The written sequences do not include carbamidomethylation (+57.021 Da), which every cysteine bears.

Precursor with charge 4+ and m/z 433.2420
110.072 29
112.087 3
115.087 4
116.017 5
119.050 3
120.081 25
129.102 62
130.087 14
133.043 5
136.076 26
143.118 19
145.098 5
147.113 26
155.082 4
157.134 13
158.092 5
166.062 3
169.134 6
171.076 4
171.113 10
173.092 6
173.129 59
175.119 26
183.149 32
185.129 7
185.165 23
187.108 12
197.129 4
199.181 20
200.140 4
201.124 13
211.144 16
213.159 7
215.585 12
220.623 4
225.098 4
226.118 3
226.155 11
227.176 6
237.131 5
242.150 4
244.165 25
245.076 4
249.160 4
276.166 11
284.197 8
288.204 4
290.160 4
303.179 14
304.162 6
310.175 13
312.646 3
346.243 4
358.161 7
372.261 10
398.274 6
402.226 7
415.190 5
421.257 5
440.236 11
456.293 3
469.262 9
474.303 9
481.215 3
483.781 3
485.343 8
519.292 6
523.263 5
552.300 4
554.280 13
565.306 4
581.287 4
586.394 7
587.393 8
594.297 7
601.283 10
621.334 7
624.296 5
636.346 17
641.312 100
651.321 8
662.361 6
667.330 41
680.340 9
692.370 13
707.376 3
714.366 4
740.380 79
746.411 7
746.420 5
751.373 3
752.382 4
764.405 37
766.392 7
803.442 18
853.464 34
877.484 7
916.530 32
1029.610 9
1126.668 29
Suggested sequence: LAVHSGAAGIIVSNHGAR
Est. probability: 99%
Modifications: none
Formula: C74H124N26O22
Theoretical neutral mass: 1728.9383 Da
Precursor mass error: +0.3 ppm
Bond coverage: 13 of 17
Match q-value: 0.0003
Source protein: (S)-2-hydroxy-acid oxidase (LOC100842068, I1GMI4)
Position in protein: 241-258
Measured neutral mass: 1728.939 Da
Assignments: 110.07 [H immonium], 112.09 [R-NH3 immonium], 157.13 [a2], 158.09 [y1-NH3], 175.12 [y1], 185.13 [b2], 220.62 [y4 2+], 242.15 [int(AGI)], 284.20 [b3], 303.18 [y3], 312.65 [y6-NH3 2+], 421.26 [b4], 440.24 [y4], 483.78 [y9 2+], 554.28 [y5], 565.31 [b6], 636.35 [b7], 641.31 [y6], 740.38 [y7], 764.41 [b9], 853.46 [y8], 877.48 [b10]

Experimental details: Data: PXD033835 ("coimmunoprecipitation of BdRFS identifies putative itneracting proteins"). In terms of species, the sample is from Brachypodium distachyon. Sample details: material: leaf; health: healthy; extract: co-immunoprecipitation eluate, in-gel trypsin digest. Digestion: trypsin. Note that the instrument was Q Exactive HF. Charge deconvolution was applied to those fragments whose charge was readable.